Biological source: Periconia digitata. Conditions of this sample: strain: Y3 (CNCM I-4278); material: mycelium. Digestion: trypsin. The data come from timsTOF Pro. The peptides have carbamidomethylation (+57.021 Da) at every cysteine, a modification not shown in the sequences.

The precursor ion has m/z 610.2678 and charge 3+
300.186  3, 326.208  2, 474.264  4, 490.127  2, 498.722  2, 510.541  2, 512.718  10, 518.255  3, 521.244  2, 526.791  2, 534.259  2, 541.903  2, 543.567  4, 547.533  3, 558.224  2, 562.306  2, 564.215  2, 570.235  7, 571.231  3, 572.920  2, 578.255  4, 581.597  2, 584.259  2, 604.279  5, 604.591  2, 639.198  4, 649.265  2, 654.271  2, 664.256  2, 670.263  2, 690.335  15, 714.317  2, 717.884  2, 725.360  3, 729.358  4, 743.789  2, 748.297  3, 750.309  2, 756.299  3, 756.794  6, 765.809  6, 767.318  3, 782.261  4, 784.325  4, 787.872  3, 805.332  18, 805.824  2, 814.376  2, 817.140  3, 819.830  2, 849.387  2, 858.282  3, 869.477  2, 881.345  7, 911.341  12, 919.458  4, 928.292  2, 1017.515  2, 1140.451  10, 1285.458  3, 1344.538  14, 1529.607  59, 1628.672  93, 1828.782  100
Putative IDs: no peptide assigned
Precursor neutral mass: 1827.782 Da